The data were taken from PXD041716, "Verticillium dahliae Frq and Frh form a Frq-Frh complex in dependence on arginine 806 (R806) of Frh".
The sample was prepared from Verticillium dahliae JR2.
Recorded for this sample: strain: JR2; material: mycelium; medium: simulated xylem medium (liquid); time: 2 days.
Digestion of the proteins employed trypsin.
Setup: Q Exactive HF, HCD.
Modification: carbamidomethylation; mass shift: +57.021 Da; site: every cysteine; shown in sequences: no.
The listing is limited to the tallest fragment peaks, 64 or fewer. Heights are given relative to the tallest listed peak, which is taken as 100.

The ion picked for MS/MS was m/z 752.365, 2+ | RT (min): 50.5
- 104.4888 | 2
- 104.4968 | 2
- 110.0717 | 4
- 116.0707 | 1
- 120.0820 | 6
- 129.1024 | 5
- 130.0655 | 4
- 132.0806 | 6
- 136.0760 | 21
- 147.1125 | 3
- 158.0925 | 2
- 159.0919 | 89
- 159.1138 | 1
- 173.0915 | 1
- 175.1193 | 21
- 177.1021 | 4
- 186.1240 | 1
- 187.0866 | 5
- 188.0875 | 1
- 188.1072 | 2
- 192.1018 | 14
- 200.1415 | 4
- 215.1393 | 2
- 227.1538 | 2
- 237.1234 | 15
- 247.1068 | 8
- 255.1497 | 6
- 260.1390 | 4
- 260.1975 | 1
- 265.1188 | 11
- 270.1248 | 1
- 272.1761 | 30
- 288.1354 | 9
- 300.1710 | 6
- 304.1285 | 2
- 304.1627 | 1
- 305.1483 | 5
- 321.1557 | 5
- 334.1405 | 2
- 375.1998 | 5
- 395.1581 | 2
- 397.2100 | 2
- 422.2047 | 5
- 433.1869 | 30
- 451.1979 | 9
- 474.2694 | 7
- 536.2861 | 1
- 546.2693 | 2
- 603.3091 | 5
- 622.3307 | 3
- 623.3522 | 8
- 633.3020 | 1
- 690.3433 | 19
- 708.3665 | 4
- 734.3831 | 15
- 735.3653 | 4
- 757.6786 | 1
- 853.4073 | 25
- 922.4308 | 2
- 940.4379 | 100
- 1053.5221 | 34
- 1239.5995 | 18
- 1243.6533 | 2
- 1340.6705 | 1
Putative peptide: YTWISYSEVAER
Probability: 0.99
Modifications: none; Theoretical neutral mass: 1502.7042 Da; Bond coverage: 10 of 11; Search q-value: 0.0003; Stretches of unproven order: Y1-T2
Assignments: 175.1193 (y1) | 304.1627 (y2) | 375.1998 (y3) | 474.2694 (y4) | 603.3091 (y5) | 690.3433 (y6) | 853.4073 (y7) | 940.4379 (y8) | 1053.5221 (y9) | 1239.5995 (y10) | 265.1188 (b2) | 451.1979 (b3) | 158.0925 (y1-NH3) | 922.4308 (y8-H2O) | 247.1068 (b2-H2O) | 433.1869 (b3-H2O) | 546.2693 (b4-H2O) | 633.3020 (b5-H2O) | 237.1234 (a2) | 260.1390 (int(TW-CO)) | 270.1248 (int(TW-H2O)) | 272.1761 (int(WI-CO)) | 288.1354 (int(TW)) | 300.1710 (int(WI)) | 136.0760 (imm(Y)) | 159.0919 (imm(W))